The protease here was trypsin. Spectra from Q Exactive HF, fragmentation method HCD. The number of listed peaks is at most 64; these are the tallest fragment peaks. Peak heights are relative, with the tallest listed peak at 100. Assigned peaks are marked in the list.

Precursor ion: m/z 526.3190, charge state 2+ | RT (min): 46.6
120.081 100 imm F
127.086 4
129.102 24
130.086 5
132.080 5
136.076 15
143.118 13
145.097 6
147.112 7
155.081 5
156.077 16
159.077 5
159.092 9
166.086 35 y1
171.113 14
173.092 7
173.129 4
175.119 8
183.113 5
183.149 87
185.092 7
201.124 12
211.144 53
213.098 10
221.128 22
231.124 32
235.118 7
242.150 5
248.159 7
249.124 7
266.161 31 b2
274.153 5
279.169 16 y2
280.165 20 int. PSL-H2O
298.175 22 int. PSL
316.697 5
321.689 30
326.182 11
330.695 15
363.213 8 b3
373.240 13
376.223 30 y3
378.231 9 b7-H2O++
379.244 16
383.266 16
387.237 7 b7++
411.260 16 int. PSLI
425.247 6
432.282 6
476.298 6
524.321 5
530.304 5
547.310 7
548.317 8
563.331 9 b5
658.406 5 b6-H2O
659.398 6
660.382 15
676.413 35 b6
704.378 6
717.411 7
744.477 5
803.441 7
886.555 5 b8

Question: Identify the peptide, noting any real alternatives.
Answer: KHPSLIPLF (prob. 0.99)

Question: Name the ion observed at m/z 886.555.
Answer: That peak, m/z 886.555, is b8: the first 8 residues (KHPSLIPL), charge 1+.

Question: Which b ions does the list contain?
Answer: b2, b3, b5, b6, b7 and b8.